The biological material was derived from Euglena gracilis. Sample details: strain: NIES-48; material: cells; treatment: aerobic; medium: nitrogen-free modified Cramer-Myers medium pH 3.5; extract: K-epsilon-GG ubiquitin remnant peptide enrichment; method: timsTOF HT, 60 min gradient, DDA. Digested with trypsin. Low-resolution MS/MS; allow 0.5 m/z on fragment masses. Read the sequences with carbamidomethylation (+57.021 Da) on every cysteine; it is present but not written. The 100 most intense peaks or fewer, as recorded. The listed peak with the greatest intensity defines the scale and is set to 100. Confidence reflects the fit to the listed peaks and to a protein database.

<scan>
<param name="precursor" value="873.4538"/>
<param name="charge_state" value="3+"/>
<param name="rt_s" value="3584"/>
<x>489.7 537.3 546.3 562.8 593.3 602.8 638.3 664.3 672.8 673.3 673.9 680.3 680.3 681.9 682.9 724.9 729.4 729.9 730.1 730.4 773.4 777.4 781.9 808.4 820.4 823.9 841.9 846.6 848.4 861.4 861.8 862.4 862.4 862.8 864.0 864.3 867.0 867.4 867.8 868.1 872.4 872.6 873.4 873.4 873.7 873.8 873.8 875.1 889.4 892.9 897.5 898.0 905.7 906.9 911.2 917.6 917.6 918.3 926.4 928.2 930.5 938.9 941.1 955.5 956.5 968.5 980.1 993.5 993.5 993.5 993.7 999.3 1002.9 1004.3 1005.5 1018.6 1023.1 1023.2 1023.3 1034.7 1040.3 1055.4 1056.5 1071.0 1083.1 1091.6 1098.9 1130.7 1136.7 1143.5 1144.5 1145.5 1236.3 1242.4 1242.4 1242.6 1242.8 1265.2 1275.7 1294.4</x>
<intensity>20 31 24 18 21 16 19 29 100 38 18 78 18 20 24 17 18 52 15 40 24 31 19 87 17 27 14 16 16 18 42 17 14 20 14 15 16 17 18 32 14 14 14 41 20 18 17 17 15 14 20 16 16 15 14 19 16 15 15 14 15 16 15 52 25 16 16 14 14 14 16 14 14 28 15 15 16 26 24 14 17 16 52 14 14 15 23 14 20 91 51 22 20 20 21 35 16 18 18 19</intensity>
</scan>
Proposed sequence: KYSVWIGGSILASLSTFQSM(ox)WIK
Posterior probability: 99%
Residues whose order the peaks leave open: K1-V4, G8-S9, M20-K23
Fragment ions: y4 (593.3); y5 (680.3); y6 (808.4); y7 (955.5); y8 (1056.5); y9 (1143.5); y16(2+) (892.9); y19(2+) (1071.0); b5 (664.3); b6 (777.4); b9(2+) (489.7); b10 (1091.6); b10(2+) (546.3); b11(2+) (602.8); b12 (1275.7); b12(2+) (638.3); b13(2+) (681.9); b15(2+) (781.9); y7+i (956.5); y9+i (1144.5)